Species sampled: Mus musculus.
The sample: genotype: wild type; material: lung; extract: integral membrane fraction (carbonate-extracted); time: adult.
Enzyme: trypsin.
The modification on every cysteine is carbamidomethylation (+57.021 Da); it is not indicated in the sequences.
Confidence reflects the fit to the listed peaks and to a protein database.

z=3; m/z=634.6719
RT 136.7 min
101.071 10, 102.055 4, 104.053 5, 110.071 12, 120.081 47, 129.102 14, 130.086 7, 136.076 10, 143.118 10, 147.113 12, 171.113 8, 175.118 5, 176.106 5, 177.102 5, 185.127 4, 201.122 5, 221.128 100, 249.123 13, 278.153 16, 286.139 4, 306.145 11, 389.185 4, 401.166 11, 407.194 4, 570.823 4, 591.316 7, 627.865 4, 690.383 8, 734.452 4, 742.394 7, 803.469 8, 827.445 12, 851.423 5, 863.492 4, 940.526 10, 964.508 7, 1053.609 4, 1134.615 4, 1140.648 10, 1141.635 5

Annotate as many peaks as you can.
y1 +K: 147.113
y2 +M: 278.153
y3 +E: 407.194
y5 +AL: 591.316
y6 +V: 690.383
y7 +L: 803.469
y8 +H: 940.526
y9 +L: 1053.609
y10 +S: 1140.648
y10++: 570.823
y13++ +DDI: 742.394
y15++ +GL: 827.445
b2 +TF: 249.123
b3 +G: 306.145
y1-H2O: 129.102
y1-NH3: 130.086
y3-H2O: 389.185
a2: 221.128
int(GL-CO): 143.118
int(GL): 171.113
int(AL): 185.127
int(IS): 201.122
int(GLD): 286.139
int(GLDD): 401.166
imm E: 102.055
imm M: 104.053
imm H: 110.071
imm F: 120.081

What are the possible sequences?
TFGLDDISLHLVALEMK
Confidence: 99%

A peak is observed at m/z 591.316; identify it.
The peak at m/z 591.316 comes from y5, that is, the last 5 residues (ALEMK), charge 1+.

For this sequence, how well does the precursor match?
Error in ppm: -1.6 (calculated m/z 634.6729).

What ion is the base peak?
The m/z 221.128 peak is a2, meaning the first 2 residues (TF), charge 1+, minus CO.

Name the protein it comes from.
Immunity-related GTPase family M protein 2 (Irgm2, A0A140LIF8), residues 298 to 314.